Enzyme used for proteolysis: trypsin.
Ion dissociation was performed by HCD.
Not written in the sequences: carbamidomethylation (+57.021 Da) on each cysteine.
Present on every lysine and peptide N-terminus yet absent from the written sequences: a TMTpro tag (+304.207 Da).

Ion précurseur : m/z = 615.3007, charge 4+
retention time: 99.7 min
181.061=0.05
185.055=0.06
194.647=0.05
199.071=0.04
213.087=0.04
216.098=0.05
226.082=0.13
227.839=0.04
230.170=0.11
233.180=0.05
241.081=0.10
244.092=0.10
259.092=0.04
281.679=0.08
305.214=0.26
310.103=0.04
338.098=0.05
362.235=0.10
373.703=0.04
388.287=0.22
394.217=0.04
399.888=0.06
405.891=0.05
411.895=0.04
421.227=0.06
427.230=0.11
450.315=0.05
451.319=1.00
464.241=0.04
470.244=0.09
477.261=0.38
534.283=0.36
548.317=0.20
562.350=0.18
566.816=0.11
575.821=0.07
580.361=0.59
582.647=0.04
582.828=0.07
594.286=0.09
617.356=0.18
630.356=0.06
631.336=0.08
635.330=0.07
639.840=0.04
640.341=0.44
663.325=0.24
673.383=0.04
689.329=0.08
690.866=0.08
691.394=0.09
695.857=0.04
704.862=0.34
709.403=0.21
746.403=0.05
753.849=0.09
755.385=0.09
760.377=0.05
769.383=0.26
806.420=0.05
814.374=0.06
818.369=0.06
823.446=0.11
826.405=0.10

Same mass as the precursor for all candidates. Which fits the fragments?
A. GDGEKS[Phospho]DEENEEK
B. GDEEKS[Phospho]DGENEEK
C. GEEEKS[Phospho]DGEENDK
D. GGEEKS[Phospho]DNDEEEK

The answer is A.

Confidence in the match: 99%
Assignments:
mz,ion
451.319,y1 +K
580.361,y2 +E
709.403,y3 +E
823.446,y4 +N
362.235,b1 +G
477.261,b2 +D
534.283,b3 +G
663.325,b4 +E
548.317,b5^2 +K
689.329,b7^2 +S[Phospho]D
753.849,b8^2 +E
818.369,b9^2 +E
562.350,y2-H2O
281.679,y2-H2O^2
691.394,y3-H2O
806.420,y4-NH3
582.828,b6-H3PO4^2
640.341,b7-H3PO4^2
704.862,b8-H3PO4^2
769.383,b9-H3PO4^2
826.405,b10-H3PO4^2
635.330,a4
216.098,internal EN-CO
226.082,internal EN-H2O
241.081,internal EE-H2O
244.092,internal EN
259.092,internal EE
305.214,whole tag